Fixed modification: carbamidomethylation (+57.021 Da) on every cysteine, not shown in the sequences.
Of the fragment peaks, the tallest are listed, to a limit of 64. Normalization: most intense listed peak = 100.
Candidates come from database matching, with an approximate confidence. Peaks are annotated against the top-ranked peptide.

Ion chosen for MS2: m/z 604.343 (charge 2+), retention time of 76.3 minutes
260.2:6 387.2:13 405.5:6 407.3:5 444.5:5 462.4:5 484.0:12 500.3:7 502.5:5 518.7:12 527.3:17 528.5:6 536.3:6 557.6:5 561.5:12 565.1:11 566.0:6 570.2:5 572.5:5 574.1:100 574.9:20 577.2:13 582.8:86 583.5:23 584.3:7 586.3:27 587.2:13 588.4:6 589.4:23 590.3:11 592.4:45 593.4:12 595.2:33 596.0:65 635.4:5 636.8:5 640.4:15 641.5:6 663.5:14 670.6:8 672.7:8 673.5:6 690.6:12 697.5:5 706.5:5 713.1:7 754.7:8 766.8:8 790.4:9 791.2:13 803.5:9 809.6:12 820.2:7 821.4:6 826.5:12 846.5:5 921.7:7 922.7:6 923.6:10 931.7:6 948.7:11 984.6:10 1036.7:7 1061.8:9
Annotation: 260.2 -> y2 | 444.5 -> y4 | 809.6 -> y7 | 923.6 -> y8 | 462.4 -> y8²⁺ | 1036.7 -> y9 | 536.3 -> b4 | 635.4 -> b5 | 948.7 -> b8 | 1061.8 -> b9 | 595.2 -> p-H2O²⁺
Candidate: (+43.01)-QLNHVEAIIK, probability 0.85 or none of these, probability 0.15
PTMs: carbamylation on the N-terminus
Share of listed intensity explained: 12%
Backbone bonds with an ion: 8 of 9
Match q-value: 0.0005
Protein: Signal recognition particle protein (ffh, P37105)
Location: 372-381
Order not fixed by the main ion series: A7-I8

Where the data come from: The biological source of the sample is Bacillus subtilis subsp. subtilis str. 168. Recorded for this sample: strain: 168 trp+; material: cells; extract: Lys-C digest; method: LTQ Orbitrap Elite, CID. How were the ions fragmented? By CID. Fragment m/z values are accurate only to about 0.5.